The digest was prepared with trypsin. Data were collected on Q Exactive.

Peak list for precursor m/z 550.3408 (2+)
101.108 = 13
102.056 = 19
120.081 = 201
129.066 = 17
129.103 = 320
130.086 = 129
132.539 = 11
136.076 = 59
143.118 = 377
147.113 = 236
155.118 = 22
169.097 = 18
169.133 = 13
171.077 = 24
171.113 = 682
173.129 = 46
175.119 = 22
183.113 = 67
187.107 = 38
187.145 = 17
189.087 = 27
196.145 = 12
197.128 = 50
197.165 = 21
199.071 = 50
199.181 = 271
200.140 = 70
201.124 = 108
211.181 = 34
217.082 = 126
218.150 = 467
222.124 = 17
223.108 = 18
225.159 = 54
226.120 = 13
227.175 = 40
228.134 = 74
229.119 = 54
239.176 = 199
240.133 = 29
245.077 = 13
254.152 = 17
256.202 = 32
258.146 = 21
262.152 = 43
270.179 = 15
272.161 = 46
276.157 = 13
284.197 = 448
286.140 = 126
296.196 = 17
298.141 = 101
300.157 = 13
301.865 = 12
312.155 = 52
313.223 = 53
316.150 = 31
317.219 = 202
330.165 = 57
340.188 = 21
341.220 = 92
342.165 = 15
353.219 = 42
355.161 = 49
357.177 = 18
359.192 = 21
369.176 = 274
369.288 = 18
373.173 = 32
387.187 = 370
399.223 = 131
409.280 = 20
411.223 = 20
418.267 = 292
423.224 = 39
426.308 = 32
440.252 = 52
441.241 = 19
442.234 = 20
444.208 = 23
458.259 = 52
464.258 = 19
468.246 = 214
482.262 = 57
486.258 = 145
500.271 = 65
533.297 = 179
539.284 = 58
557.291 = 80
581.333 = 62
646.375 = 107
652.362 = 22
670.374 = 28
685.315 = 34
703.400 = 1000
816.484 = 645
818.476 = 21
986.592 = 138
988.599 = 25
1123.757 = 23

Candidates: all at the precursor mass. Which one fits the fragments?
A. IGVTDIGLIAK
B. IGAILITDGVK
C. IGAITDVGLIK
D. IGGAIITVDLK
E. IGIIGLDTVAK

E, IGIIGLDTVAK.

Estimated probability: 99%
Fragment annotation: 703.400 = y7, 171.113 = b2, 816.484 = y8, 218.150 = y2, 284.197 = b3, 143.118 = a2, 387.187 = int GLDT, 129.103 = y1-H2O, 418.267 = y4, 199.181 = int II-CO, 147.113 = y1, 317.219 = y3, 533.297 = y5, 986.592 = y10, 399.223 = int IGLD, 130.086 = y1-NH3, 286.140 = int GLD, 217.082 = int DT, 201.124 = y2-NH3, 646.375 = y6, 298.141 = int DTV-H2O, 341.220 = int GIIG, 200.140 = y2-H2O, 330.165 = int LDT, 229.119 = int LD, 312.155 = int LDT-H2O, 199.071 = int DT-H2O, 272.161 = int TVA, 227.175 = int II, 256.202 = a3, 316.150 = int DTV, 189.087 = int DT-CO, 258.146 = y5-H2O++, 254.152 = int TVA-H2O, 101.108 = imm. K